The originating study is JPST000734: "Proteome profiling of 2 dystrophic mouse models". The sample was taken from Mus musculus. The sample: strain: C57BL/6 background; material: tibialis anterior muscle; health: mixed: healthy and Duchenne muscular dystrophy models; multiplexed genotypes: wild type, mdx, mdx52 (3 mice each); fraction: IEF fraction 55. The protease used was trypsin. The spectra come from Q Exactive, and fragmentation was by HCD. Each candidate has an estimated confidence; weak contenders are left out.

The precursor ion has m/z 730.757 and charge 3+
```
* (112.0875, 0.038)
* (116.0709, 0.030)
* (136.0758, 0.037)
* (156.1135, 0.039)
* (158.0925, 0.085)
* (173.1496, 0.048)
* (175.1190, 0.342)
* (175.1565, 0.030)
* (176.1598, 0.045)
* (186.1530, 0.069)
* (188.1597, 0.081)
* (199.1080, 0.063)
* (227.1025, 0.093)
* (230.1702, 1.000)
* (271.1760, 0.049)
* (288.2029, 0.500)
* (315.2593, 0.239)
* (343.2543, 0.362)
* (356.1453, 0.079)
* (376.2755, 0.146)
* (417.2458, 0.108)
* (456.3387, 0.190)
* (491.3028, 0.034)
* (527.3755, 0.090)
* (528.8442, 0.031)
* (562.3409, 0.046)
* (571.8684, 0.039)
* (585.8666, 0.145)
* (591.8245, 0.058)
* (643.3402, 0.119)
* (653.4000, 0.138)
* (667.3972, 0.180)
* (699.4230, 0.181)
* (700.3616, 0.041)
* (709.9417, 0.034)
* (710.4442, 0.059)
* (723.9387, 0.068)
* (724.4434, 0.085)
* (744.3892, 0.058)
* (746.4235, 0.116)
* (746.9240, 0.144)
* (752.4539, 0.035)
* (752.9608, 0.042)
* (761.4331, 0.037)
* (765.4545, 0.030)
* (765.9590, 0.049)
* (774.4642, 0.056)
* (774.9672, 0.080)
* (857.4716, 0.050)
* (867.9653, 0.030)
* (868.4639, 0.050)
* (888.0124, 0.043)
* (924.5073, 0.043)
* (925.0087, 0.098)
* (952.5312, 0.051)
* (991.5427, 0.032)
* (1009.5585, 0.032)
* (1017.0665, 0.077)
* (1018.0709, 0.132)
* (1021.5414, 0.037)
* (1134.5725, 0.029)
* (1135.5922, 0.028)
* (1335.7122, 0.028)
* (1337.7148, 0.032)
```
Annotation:
- 112.0875: R-NH3 immonium
- 136.0758: Y immonium
- 158.0925: y(1)-NH3
- 175.1190: y(1)
- 199.1080: int TP
- 227.1025: int PE
- 230.1702: cleaved tag
- 271.1760: y(2)-NH3
- 288.2029: y(2)
- 315.2593: a(1)
- 343.2543: b(1)
- 356.1453: int PEE
- 417.2458: y(3)
- 456.3387: b(2)
- 527.3755: b(3)
- 528.8442: b(6)++
- 585.8666: b(7)++
- 643.3402: y(5)
- 667.3972: b(8)++
- 699.4230: b(5)
- 723.9387: b(9)++
- 724.4434: b(9)++ 13C
- 744.3892: y(6)
- 746.4235: y(10)++
- 746.9240: y(10)++ 13C
- 765.4545: b(10)-H2O++
- 765.9590: b(10)-H2O++ 13C
- 774.4642: b(10)++
- 774.9672: b(10)++ 13C
- 857.4716: y(7)
- 867.9653: y(13)++
- 868.4639: y(13)++ 13C
- 924.5073: y(14)++
- 1134.5725: y(9)
Assignment: (+229.16)-ILAGDK(+229.16)NYITPEELR - near certain, 99%
Mods: a TMT 6/10/11-plex tag on the N-terminus and a TMT 6/10/11-plex tag on K6
Share of listed intensity explained: 75%
Bond coverage: 12 of 14
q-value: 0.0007
Organism: Mus musculus